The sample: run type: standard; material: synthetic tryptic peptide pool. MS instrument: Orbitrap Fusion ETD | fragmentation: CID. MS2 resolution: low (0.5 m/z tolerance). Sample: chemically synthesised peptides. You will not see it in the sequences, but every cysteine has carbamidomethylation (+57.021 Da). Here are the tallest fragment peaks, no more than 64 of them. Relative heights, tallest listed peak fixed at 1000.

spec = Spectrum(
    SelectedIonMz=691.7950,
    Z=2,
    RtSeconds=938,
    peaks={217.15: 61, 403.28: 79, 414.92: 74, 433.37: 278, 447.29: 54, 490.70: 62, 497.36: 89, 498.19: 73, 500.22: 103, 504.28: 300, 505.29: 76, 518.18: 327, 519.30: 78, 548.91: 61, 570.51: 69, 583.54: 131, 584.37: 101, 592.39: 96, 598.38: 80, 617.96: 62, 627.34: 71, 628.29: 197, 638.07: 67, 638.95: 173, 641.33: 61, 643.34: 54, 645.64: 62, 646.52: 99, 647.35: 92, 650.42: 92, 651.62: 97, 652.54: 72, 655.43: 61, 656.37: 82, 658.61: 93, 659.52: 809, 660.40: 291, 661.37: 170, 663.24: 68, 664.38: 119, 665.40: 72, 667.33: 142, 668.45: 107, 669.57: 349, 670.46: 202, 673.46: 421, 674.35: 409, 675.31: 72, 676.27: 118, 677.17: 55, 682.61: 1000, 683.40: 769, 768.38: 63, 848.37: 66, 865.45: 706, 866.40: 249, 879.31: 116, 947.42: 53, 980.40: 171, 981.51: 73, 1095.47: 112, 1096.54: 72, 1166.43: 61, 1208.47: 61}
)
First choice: TDADDPTYGNSAR
Confidence in the match: confident
Formula: C55H83N17O25
Theoretical neutral mass: 1381.5746 Da
Matched intensity: 41%
Backbone bonds with an ion: 10 of 12
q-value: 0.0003
Cleavage: one end was not made by the enzyme
Fragment annotation:
ion	m/z
b2+	217.15
b4+	403.28
y8++	433.37
y4+	447.29
y9++	490.70
b5-H2O+	500.22
y5+	504.28
y5+ isotope	505.29
b5+	518.18
b5+ isotope	519.30
y12++	641.33
y6+	667.33
precursor-H2O++	682.61
y7+	768.38
y8-NH3+	848.37
y8+	865.45
y8+ isotope	866.40
b8+	879.31
y9+	980.40
y9+ isotope	981.51
y10+	1095.47
y10+ isotope	1096.54
y11+	1166.43
b12+	1208.47